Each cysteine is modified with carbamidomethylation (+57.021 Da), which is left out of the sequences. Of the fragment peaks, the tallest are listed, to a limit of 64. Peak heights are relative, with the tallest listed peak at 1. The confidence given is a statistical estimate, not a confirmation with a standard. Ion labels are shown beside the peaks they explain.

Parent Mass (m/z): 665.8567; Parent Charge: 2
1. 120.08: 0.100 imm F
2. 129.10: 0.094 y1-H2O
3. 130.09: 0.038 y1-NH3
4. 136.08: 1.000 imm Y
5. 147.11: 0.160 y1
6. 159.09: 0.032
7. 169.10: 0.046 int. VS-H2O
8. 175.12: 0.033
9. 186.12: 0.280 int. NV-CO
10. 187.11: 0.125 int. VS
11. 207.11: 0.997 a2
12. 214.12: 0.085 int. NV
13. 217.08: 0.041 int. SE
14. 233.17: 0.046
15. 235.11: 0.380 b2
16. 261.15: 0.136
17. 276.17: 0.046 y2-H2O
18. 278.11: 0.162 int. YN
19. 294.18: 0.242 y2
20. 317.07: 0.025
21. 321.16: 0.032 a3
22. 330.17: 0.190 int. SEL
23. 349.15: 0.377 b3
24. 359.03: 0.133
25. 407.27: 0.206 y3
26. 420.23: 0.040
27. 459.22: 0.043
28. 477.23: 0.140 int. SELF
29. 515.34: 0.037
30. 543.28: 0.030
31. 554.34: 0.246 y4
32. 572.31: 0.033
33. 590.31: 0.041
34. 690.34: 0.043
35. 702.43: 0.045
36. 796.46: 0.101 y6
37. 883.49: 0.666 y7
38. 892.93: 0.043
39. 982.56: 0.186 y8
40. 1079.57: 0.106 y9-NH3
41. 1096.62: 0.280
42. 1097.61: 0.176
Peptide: AYNVSELFLFK
How sure: 99%
Modifications: none
Calculated mass: 1329.6969 Da
Error: +1.5 ppm
Share of listed intensity explained: 83%
Cleavages seen: 8 of 10
Source protein: RrF2 family protein (BruAb2_0662, Q577W2)
Species: Brucella abortus
Precursor neutral mass: 1329.699 Da
Order not fixed by the main ion series: A1-Y2, E6-L7

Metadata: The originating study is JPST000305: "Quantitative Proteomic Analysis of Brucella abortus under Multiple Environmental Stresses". Taxon: Brucella abortus. The sample: strain: 104-M; material: cells. For digestion, trypsin was used. Acquisition instrument: Q Exactive.